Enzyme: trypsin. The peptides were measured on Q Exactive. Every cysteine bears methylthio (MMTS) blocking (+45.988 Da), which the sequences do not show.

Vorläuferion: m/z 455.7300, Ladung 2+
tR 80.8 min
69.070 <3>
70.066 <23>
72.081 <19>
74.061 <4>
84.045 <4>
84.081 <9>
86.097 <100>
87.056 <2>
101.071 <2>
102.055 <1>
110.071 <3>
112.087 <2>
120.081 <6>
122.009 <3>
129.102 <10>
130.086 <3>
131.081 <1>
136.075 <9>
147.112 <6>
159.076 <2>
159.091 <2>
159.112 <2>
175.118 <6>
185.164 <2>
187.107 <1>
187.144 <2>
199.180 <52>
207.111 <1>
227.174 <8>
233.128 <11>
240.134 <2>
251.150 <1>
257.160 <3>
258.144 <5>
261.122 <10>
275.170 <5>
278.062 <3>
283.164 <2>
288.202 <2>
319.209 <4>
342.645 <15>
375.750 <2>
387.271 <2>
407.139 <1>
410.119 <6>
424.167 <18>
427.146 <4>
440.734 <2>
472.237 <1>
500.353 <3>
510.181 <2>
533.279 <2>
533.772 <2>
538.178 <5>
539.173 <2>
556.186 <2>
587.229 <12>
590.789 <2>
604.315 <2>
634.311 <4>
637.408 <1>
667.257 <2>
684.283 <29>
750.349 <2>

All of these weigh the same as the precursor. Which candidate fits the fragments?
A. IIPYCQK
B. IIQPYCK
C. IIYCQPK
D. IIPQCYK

Answer A: IIPYCQK. The b and y ions that match come to 7 for A, 4 for B, 4 for C and 5 for D.

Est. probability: 99%
Matched peaks:
- y1 +K, 147.112
- y2 +Q, 275.170
- y3 +C, 424.167
- y4 +Y, 587.229
- y5 +P, 684.283
- y5++, 342.645
- b2 +II, 227.174
- y1-H2O, 129.102
- y1-NH3, 130.086
- y2-H2O, 257.160
- y2-NH3, 258.144
- y3-NH3, 407.139
- y5-NH3, 667.257
- a2, 199.180
- int PY-CO, 233.128
- int PY, 261.122
- int CQ, 278.062
- int PYC, 410.119
- int PYCQ, 538.178
- imm. P, 70.066
- imm. Q-NH3, 84.045
- imm. K-NH3, 84.081
- imm. L/I, 86.097
- imm. Q, 101.071
- imm. Y, 136.075